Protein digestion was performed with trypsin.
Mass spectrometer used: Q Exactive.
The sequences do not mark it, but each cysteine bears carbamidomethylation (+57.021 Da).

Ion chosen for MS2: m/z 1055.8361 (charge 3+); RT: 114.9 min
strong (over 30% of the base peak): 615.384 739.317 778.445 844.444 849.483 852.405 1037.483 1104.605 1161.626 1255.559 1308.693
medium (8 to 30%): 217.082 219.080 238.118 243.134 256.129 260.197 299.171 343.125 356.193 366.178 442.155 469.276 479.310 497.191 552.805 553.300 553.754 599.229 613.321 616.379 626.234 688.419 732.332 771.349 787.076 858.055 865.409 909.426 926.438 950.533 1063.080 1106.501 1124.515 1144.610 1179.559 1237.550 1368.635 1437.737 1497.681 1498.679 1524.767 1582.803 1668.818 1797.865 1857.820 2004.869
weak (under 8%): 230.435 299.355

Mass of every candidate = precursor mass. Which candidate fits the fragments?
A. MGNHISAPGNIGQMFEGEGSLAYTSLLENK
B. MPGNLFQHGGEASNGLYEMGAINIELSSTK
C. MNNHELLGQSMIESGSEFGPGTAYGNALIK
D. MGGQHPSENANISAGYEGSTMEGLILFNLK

MNNHELLGQSMIESGSEFGPGTAYGNALIK, choice C. The counts of b and y ions that match are 3 for A, 1 for B, 25 for C and 1 for D.

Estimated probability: 0.99
Peaks accounted for:
y11 1104.605
y12 1161.626
y7 778.445
y13 1308.693
b7 852.405
b6 739.317
y8 849.483
y6 615.384
b9 1037.483
b11 1255.559
b12 1368.635
b10 1124.515
b13 iso1 1498.679
y9 950.533
b5 626.234
y15 1524.767
y14 1437.737
b11-H2O 1237.550
b10-H2O 1106.501
y18 1797.865
b13 1497.681
b10-H2O^2 553.754
EL internal 243.134
y2 260.197
b4 497.191
y17 1668.818
b8 909.426
ES internal 217.082
y12-NH3 1144.610
b17 1857.820
PGT-H2O internal 238.118
y11^2 552.805
b18 2004.869
SM internal 219.080
LGQ internal 299.171
GNAL internal 356.193
PGT internal 256.129